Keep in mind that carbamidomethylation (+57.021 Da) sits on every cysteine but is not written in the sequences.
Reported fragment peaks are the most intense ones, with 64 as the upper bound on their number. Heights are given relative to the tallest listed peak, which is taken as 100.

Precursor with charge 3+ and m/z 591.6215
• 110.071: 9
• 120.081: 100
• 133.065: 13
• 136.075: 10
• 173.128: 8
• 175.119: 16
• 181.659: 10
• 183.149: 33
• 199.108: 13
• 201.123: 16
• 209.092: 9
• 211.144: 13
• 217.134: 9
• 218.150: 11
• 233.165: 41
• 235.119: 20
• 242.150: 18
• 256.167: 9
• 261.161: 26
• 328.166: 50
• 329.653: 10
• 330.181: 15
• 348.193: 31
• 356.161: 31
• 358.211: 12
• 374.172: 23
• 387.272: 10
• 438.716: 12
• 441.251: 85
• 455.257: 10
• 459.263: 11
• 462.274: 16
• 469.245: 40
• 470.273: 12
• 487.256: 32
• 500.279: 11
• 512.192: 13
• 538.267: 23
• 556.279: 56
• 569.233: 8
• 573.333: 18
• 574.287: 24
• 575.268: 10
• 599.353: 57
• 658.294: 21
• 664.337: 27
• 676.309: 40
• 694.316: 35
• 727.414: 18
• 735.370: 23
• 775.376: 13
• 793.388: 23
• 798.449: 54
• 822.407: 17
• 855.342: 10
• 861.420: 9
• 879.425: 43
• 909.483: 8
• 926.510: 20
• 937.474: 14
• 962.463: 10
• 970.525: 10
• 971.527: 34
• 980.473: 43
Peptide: HPAAESTVTGSASDMLAK, 99%
Chemical formula: C73H121N21O28S; Precursor error: +0.9 ppm; Matched intensity: 25%; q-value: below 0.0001; Taxon: Mycobacterium tuberculosis; Measured neutral mass: 1771.843 Da
Peak assignments:
m/z 218.150: y2 +AK
m/z 462.274: y4 +ML
m/z 664.337: y6 +SD
m/z 735.370: y7 +A
m/z 822.407: y8 +S
m/z 879.425: y9 +G
m/z 980.473: y10 +T
m/z 235.119: b2 +HP
m/z 694.316: b7
m/z 793.388: b8 +V
m/z 201.123: y2-NH3
m/z 861.420: y9-H2O
m/z 962.463: y10-H2O
m/z 575.268: b6-H2O
m/z 676.309: b7-H2O
m/z 775.376: b8-H2O
m/z 438.716: b9-H2O++
m/z 110.071: immonium H
Looks chimeric with: AALQAQPDLVR [z=2] - y1 175.119, b3 256.167, y3 387.272, y5 599.353, y6 727.414, y7 798.449, y8 926.510

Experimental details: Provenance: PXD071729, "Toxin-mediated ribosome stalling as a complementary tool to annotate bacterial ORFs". The origin of the sample is Mycobacterium tuberculosis H37Rv. The enzyme used for digestion was trypsin. MS/MS acquired on Orbitrap Eclipse.